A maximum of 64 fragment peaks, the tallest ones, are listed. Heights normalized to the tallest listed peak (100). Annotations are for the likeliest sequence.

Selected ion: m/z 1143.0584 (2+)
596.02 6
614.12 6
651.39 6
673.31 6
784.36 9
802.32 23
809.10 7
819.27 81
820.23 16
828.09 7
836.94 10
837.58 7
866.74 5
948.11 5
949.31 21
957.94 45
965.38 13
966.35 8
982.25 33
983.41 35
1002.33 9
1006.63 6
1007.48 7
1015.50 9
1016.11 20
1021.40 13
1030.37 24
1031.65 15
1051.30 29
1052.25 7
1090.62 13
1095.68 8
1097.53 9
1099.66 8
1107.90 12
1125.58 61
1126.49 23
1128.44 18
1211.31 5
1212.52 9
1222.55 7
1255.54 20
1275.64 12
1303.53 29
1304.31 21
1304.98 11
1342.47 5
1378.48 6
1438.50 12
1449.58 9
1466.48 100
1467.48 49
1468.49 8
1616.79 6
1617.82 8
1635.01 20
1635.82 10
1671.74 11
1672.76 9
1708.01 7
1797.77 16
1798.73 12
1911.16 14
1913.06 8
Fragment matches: 651.39 -> y5 | 819.27 -> y7 +PA | 982.25 -> y8 +Y | 1095.68 -> y9 +I | 1255.54 -> y10 +C(cam) | 1671.74 -> y13 +RFI | 957.94 -> y15 2+ +QD | 1015.50 -> y16 2+ +D | 1051.30 -> y17 2+ +A | 1099.66 -> y18 2+ +P | 614.12 -> b6 | 1030.37 -> b9 +RFI | 1303.53 -> b11 +C(cam)I | 1466.48 -> b12 +Y | 1797.77 -> b15 +PAY | 802.32 -> y7-NH3 | 965.38 -> y8-NH3 | 1006.63 -> y16-H2O 2+ | 1090.62 -> y18-H2O 2+ | 1449.58 -> b12-NH3 | 1616.79 -> b14-H2O | 820.23 -> y7 isotope | 966.35 -> y8-NH3 isotope | 1467.48 -> b12 isotope | 1672.76 -> y13 isotope | 1798.73 -> b15 isotope
Ranked matches:
1) SPADQDRFIC(cam)IYPAYLNNK | 99%
Modifications: carbamidomethylation on C10
Monoisotopic mass: 2284.0947 Da
Error: +3.3 ppm
Cleavages seen: 11 of 18
From protein: Signal recognition particle 19 kDa protein (SRP19, P09132)
Organism: Homo sapiens

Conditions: Taxon: Homo sapiens. SILAC-labelled cell lysates (SW480 light, SW620 heavy) mixed, digested, separated by strong cation exchange fractionation followed by reversed-phase nanoLC-MS/MS with CID on an LTQ Orbitrap Velos. Experimental condition: material: cultured cells; health: colorectal cancer; mixed cell lines: SW480 (non-metastatic) and SW620 (metastatic). Digestion was done with trypsin. The measurements were made on LTQ Orbitrap Velos. Fragments were measured at unit resolution, so match them within 0.5 m/z.